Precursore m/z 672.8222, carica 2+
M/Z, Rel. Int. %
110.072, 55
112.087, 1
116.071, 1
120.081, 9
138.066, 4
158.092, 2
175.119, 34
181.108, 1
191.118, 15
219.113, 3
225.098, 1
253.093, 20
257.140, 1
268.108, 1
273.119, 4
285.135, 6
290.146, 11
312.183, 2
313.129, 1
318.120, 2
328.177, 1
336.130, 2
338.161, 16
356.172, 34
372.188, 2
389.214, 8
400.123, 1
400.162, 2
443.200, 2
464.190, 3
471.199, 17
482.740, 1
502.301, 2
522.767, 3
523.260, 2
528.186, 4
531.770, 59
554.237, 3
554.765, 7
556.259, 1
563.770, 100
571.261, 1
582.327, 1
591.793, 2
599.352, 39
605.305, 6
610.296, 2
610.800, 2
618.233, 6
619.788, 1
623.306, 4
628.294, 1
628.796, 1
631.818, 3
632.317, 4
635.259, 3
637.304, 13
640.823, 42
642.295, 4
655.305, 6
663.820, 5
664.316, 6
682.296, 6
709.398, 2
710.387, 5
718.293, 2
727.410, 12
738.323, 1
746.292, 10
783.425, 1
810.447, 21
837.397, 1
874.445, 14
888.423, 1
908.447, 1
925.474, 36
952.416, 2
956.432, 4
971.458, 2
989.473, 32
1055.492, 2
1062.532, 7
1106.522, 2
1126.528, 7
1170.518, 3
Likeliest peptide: AFHDM[+15.9949]QPIVDR
Assignment confidence: 0.99
Mods: oxidation on M5
Calculated monoisotopic mass: 1343.6292 Da
Precursor mass error: +0.5 ppm
Intensity explained: 92%
Protein match: Small ribosomal subunit protein bS20 (rpsT, Q7N8X4)
Protein positions: 50-60
Organism: Photorhabdus laumondii
Observed mass: 1343.630 Da
Order not fixed by the main ion series: none
Ion assignments: 110.072 = Imm-H, 112.087 = Imm-R-NH3, 120.081 = Imm-F, 158.092 = y1-NH3, 175.119 = y1, 191.118 = a2, 219.113 = b2, 225.098 = internal HD-CO, 253.093 = internal HD, 257.140 = internal FH-CO, 273.119 = y2-NH3, 285.135 = internal FH, 290.146 = y2, 328.177 = a3, 338.161 = b3-H2O, 356.172 = b3, 372.188 = y3-NH3, 389.214 = y3, 400.123 = internal HDM[+15.9949], 400.162 = internal FHD, 443.200 = a4, 471.199 = b4, 502.301 = y4, 528.186 = internal HDM[+15.9949]Q, 531.770 = y9-CH4SO^2+, 554.237 = b5-CH4SO, 554.765 = y9-H2O^2+, 563.770 = y9^2+, 582.327 = y5-NH3, 599.352 = y5, 605.305 = y10-CH4SO^2+, 618.233 = b5, 628.294 = y10-H2O^2+, 628.796 = y10-NH3^2+, 637.304 = y10^2+, 640.823 = precursor-CH4SO^2+, 663.820 = precursor-H2O^2+, 664.316 = precursor-H2O^2+ isotope, 682.296 = b6-CH4SO, 709.398 = y6-H2O, 710.387 = y6-NH3, 718.293 = a6, 727.410 = y6, 746.292 = b6, 810.447 = y7-CH4SO, 874.445 = y7, 925.474 = y8-CH4SO, 956.432 = b8, 971.458 = y8-H2O, 989.473 = y8, 1055.492 = b9, 1062.532 = y9-CH4SO, 1106.522 = b10-CH4SO, 1126.528 = y9, 1170.518 = b10

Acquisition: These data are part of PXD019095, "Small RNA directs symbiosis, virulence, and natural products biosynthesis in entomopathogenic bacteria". Organism of origin: Photorhabdus laumondii. Digested with trypsin. Recorded on Q Exactive.